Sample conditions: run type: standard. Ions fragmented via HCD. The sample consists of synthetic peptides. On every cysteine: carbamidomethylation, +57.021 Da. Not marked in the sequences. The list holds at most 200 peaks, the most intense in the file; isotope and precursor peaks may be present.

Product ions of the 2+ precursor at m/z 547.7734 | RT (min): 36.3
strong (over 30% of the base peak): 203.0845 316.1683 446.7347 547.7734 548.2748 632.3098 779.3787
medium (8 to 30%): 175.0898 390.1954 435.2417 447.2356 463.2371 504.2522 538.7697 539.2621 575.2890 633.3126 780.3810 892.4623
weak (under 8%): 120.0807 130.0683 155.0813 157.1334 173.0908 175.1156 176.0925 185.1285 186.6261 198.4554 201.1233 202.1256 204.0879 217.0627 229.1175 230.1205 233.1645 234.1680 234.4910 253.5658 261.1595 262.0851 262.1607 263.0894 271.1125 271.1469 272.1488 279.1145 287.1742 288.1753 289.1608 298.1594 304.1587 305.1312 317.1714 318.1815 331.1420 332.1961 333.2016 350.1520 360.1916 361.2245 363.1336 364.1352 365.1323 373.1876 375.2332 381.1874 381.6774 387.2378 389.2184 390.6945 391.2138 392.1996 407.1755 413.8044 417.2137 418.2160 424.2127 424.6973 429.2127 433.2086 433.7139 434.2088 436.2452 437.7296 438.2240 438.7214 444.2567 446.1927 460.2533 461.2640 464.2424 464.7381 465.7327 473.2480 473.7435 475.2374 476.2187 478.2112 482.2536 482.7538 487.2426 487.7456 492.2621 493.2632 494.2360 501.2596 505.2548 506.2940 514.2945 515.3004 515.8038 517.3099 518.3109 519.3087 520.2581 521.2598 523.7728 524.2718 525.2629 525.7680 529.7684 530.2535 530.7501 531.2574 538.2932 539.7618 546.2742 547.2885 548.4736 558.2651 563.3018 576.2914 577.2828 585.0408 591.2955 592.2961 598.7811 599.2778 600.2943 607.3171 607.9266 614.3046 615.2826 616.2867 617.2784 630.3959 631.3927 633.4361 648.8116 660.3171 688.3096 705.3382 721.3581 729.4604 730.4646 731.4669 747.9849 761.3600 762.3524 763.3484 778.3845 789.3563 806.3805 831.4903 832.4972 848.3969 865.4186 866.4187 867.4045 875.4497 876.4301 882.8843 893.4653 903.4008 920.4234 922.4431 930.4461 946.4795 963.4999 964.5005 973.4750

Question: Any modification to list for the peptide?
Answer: The answer is no.

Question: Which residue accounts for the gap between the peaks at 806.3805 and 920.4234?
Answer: The two peaks differ by 114.0429; this matches asparagine (N), residue mass 114.0429.

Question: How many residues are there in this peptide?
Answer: 10 residues.

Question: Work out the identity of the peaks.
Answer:
120.0807	Imm-F
157.1334	internal-AL-CO
175.0898	a2
176.0925	a2 13C
185.1285	internal-AL
203.0845	b2
204.0879	b2 13C
233.1645	internal-LF-CO
234.1680	internal-LF-CO 13C
261.1595	internal-LF
262.1607	internal-LF 13C
288.1753	a3
289.1608	y2
298.1594	b3-H2O
316.1683	b3
317.1714	b3 13C
318.1815	internal-LFG
332.1961	internal-ALF
333.2016	internal-ALF 13C
381.1874	y7-H2O 2+
381.6774	y7-NH3 2+
389.2184	internal-ALFG
390.1954	y7 2+
390.6945	y7 2+ 13C
435.2417	a4
436.2452	a4 13C
437.7296	y8-H2O 2+
438.2240	y8-NH3 2+
438.7214	y8-NH3 2+ 13C
446.7347	y8 2+
447.2356	y8 2+ 13C
463.2371	b4
464.2424	b4 13C
473.2480	y9-H2O 2+
473.7435	y9-NH3 2+
482.2536	y9 2+
482.7538	y9 2+ 13C
492.2621	a5
493.2632	a5 13C
504.2522	y4
505.2548	y4 13C
520.2581	b5
521.2598	b5 13C
538.7697	p-H2O 2+
539.2621	p-NH3 2+
539.7618	p-NH3 2+ 13C
547.7734	p 2+
548.2748	p 2+ 13C
558.2651	y5-NH3
563.3018	a6
575.2890	y5
576.2914	y5 13C
591.2955	b6
592.2961	b6 13C
614.3046	y6-H2O
615.2826	y6-NH3
616.2867	y6-NH3 13C
632.3098	y6
633.3126	y6 13C
688.3096	b7-NH3
705.3382	b7
762.3524	y7-NH3
779.3787	y7
780.3810	y7 13C
789.3563	b8-NH3
806.3805	b8
892.4623	y8
893.4653	y8 13C
903.4008	b9-NH3
920.4234	b9
946.4795	y9-NH3
963.4999	y9
964.5005	y9 13C

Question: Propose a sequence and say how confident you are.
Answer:
#1 MALFGANTNR (99%)